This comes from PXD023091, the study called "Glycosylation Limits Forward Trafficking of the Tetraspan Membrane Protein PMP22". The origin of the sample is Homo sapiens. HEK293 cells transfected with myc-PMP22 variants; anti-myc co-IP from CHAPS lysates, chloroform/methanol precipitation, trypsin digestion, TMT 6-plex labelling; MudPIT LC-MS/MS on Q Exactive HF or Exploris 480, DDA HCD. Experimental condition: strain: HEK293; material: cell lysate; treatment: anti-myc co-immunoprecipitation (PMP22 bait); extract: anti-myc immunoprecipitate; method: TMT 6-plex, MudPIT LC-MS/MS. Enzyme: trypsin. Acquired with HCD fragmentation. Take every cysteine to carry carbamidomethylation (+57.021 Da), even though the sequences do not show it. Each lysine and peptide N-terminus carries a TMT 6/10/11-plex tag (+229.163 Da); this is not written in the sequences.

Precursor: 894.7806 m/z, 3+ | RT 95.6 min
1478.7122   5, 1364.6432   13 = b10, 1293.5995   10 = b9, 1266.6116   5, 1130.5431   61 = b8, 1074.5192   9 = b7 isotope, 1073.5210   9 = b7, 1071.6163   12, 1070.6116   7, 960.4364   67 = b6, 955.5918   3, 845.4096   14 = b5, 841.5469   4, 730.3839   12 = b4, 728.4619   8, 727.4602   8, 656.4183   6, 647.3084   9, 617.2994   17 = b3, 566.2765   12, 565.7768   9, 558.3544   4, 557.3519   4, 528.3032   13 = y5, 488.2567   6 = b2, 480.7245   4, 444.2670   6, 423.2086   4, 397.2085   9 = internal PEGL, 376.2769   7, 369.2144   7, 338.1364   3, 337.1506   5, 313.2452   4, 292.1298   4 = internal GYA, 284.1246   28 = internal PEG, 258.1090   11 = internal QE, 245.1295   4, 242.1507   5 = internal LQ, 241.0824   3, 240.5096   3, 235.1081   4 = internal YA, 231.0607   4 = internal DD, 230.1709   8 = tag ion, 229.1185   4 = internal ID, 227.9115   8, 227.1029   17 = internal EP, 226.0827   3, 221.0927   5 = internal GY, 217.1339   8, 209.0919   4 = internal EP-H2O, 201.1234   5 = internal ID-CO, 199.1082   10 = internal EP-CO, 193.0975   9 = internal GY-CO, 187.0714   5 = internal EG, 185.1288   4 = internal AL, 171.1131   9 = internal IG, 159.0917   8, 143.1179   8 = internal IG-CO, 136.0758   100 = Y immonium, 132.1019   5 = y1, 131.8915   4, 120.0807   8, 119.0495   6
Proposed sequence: EEEIDDIGYALYSGLQEPEGLL
Confidence: 0.99
Other possibilities: none found
PTMs: only the fixed ones | Molecular formula: C117[13C]4H185N24[15N]O43 | Error: +1.4 ppm | Backbone bonds with an ion: 11 of 21 | Protein: Mitochondrial dynamics protein MID49 (MIEF2, Q96C03) | Order taken from the database: E1-E2, L11-E17, P18-L21